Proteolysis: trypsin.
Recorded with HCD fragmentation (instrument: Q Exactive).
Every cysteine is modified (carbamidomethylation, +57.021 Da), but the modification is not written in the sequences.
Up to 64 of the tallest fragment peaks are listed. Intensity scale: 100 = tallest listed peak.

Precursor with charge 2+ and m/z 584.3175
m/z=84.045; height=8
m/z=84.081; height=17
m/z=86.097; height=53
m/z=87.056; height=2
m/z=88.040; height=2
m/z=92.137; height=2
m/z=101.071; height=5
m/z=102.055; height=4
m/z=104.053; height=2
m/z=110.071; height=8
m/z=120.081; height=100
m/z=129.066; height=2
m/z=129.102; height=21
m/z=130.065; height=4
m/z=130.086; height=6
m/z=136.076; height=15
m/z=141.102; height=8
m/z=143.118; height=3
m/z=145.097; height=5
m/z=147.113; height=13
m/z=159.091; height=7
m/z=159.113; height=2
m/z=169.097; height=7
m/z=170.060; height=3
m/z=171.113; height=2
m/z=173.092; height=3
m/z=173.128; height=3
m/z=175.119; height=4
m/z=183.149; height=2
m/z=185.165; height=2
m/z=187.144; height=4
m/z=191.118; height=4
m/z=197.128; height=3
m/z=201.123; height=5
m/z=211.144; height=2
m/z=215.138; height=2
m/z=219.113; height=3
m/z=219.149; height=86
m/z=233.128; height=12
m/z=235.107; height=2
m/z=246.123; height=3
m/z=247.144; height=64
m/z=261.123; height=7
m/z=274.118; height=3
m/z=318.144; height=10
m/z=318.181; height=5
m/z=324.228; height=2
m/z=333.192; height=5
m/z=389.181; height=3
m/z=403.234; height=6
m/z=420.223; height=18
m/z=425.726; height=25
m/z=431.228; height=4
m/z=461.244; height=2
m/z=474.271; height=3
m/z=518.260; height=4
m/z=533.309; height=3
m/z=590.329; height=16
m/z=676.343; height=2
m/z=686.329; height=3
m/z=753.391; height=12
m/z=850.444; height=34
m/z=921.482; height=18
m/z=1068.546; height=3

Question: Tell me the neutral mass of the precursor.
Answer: By the relation M = (m/z − 1.00728) × 2, M is 1166.620 Da.

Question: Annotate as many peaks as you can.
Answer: 147.113 [y1]; 333.192 [y2]; 420.223 [y3]; 533.309 [y4]; 590.329 [y5]; 753.391 [y6]; 850.444 [y7]; 425.726 [y7^2]; 921.482 [y8]; 461.244 [y8^2]; 1068.546 [y9]; 247.144 [b2]; 318.181 [b3]; 129.102 [y1-18]; 130.086 [y1-17]; 219.149 [a2]; 141.102 [AP-28 internal]; 143.118 [GI-28 internal]; 169.097 [AP internal]; 171.113 [GI internal]; 173.128 [IS-28 internal]; 191.118 [FA-28 internal]; 201.123 [IS internal]; 219.113 [FA internal]; 233.128 [PY-28 internal]; 246.123 [SW-28 internal]; 261.123 [PY internal]; 274.118 [SW internal]; 318.144 [PYG internal]; 389.181 [APYG internal]; 431.228 [PYGI internal]; 518.260 [PYGIS internal]; 84.081 [imm K-17]; 86.097 [imm L/I]; 120.081 [imm F]; 136.076 [imm Y]; 159.091 [imm W]

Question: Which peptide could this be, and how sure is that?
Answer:
- VFAPYGISWK: very strong, 99%

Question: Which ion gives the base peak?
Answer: Identity of m/z 120.081: imm F - the immonium ion of phenylalanine.

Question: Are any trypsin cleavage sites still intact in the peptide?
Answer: Missed cleavages: none.